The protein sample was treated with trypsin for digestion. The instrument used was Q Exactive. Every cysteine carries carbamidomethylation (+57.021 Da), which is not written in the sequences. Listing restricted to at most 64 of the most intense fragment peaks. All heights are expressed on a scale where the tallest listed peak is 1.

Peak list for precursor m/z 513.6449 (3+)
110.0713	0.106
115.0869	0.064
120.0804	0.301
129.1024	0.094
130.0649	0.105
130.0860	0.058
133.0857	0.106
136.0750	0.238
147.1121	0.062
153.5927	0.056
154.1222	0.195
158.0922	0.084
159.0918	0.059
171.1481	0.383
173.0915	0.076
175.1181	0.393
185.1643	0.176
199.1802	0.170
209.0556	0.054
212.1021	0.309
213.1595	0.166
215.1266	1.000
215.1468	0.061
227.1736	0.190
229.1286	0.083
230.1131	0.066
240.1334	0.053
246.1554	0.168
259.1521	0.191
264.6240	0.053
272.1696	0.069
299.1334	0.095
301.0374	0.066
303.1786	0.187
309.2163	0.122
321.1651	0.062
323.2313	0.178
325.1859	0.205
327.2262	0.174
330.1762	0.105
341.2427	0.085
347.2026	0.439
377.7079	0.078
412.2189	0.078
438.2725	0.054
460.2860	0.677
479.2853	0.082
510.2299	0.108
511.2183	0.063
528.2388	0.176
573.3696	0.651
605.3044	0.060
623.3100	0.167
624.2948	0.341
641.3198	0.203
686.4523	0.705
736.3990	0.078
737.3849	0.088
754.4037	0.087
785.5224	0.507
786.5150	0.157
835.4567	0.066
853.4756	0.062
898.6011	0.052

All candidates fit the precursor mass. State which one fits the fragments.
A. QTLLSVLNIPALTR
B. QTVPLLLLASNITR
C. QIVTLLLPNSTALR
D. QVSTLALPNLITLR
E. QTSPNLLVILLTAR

E, QTSPNLLVILLTAR. b and y ions matched: 3 for A, 2 for B, 2 for C, 1 for D and 13 for E.

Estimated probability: 0.99
Peak identities: {"y(6)": 686.45, "y(4)": 460.29, "y(5)": 573.37, "y(7)": 785.52, "y(3)": 347.20, "y(1)": 175.12, "b(6)-NH3": 624.29, "b(2)-H2O": 212.10, "internal-PNL": 325.19, "b(6)": 641.32, "internal-LL": 227.17, "internal-LV-CO": 185.16, "b(5)": 528.24, "internal-LL-CO": 199.18, "y(2)": 246.16, "b(6)-H2O": 623.31, "internal-LV": 213.16, "b(5)-H2O": 510.23, "y(3)-NH3": 330.18, "b(3)-H2O": 299.13, "b(7)-NH3": 737.38, "b(7)": 754.40, "y(1)-NH3": 158.09, "y(2)-NH3": 229.13, "b(7)-H2O": 736.40, "internal-SPNL": 412.22, "internal-TA": 173.09, "b(8)-H2O": 835.46, "b(2)": 230.11, "b(5)-NH3": 511.22, "b(8)": 853.48, "internal-PNLL": 438.27, "y(8)": 898.60}